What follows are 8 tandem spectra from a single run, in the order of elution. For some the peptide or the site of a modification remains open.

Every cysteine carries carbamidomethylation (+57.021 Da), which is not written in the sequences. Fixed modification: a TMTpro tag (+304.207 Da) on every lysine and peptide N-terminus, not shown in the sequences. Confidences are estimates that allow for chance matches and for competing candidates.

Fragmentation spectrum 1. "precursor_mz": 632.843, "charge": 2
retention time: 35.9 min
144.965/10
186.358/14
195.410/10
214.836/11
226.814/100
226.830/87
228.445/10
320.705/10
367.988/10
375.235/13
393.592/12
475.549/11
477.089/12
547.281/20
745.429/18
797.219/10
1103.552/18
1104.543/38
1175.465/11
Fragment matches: nothing assigned
Sequences that fit: unidentified

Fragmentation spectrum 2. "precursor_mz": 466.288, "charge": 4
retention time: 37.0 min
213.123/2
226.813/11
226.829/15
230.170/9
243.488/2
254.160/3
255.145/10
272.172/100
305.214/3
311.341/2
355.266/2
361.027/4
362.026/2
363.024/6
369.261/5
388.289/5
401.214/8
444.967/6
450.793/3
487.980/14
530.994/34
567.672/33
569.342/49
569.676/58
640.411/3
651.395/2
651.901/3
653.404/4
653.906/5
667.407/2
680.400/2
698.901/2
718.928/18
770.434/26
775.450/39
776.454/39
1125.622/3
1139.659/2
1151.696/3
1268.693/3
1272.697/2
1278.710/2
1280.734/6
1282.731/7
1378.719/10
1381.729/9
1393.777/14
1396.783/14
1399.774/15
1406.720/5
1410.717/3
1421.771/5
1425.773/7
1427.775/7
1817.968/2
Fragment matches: 272.172: y2, 530.994: b5(3+), 487.980: b4(3+), 255.145: y2-NH3, 401.214: y3, 444.967: b3(3+), 369.261: b1(2+), 1125.622: y6, 450.793: b2(2+), 254.160: y2-H2O, 305.214: intact tag
Sequences that fit:
1. KYKEEPR: 80%
2. none of these: 20%

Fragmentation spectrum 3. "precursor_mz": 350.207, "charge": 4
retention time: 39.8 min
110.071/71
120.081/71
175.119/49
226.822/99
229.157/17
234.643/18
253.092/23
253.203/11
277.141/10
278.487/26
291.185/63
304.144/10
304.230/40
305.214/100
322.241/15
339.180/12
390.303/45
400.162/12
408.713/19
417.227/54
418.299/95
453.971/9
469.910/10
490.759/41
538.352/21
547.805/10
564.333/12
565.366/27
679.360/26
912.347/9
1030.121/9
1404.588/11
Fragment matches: 305.214: intact tag, 418.299: b1, 110.071: imm(H), 120.081: imm(F), 291.185: y4(2+), 417.227: y6(2+), 175.119: y1, 390.303: a1, 490.759: y7(2+), 565.366: b2, 679.360: y5-NH3, 278.487: y6(3+), 253.092: int(HD), 408.713: y6-NH3(2+), 234.643: y3(2+), 564.333: y4-NH3, 400.162: int(FHD)
Sequences that fit:
1. LFHDIHRR: 85%
2. none of these: 15%
Protein's organism: Bdellovibrio bacteriovorus

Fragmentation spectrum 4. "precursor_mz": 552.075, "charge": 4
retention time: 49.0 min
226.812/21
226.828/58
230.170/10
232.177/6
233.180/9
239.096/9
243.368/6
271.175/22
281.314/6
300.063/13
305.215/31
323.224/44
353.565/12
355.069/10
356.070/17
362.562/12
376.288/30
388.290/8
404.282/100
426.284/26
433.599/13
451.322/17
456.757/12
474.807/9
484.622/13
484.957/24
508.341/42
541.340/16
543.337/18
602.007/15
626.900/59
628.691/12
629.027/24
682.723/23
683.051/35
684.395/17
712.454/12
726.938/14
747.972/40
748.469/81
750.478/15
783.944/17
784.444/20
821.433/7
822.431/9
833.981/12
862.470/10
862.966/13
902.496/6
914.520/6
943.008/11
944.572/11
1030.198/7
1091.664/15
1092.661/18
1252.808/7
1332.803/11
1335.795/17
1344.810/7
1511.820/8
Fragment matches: nothing assigned
Sequences that fit: unassigned

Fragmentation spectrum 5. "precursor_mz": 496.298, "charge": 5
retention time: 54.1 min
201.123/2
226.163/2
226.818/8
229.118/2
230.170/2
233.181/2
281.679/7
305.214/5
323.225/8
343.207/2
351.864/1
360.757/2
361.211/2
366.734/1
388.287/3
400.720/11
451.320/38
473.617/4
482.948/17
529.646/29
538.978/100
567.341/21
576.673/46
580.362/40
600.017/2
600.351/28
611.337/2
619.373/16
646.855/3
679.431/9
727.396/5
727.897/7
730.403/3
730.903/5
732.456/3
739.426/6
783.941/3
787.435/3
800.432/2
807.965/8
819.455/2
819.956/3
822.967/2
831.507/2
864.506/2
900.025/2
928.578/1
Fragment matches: nothing assigned
Sequences that fit: no confident match

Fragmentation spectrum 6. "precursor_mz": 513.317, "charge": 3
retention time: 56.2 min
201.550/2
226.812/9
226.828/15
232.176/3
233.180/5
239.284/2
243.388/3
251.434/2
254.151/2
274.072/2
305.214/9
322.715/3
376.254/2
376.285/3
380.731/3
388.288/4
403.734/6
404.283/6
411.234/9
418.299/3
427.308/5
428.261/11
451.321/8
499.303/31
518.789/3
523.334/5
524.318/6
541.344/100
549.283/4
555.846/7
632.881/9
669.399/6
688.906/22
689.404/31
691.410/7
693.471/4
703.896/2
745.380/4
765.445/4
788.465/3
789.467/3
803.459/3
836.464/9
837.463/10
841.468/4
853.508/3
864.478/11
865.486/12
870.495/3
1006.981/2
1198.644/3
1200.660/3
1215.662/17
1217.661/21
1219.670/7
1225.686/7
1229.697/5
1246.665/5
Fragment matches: nothing assigned
Sequences that fit: no reliable match

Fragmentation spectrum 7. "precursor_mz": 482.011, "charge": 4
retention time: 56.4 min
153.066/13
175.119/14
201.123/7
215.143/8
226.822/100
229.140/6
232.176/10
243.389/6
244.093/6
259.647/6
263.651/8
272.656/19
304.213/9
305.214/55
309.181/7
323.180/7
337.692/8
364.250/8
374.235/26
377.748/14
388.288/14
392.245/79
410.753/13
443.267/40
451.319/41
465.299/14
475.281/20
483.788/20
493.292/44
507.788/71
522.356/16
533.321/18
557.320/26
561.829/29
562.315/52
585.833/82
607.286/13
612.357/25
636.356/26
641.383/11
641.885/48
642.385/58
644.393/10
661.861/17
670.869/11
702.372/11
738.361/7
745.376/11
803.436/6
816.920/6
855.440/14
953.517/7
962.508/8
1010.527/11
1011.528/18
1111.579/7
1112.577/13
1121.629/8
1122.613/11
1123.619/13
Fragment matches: nothing assigned
Sequences that fit: unknown

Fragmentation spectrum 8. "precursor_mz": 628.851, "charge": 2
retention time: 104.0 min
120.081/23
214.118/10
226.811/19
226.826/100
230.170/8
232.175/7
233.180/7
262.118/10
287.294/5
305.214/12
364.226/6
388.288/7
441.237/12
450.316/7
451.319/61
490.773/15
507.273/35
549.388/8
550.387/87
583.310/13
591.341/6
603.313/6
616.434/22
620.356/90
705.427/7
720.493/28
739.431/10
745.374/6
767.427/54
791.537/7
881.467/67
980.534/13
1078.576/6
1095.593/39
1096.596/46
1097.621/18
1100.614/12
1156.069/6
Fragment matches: nothing assigned
Sequences that fit: no confident match

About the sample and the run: Source organism: Bdellovibrio bacteriovorus HD100. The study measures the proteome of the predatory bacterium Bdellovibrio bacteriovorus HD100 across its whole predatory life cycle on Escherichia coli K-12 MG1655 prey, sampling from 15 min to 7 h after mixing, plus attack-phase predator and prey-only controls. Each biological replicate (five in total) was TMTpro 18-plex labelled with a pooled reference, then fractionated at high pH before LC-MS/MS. The sample: strain: HD100 and K-12 MG1655; material: cell pellet; genotype: wild type; medium: Ca/HEPES buffer. Enzymatic digestion was performed using trypsin. MS used: Orbitrap Fusion Lumos.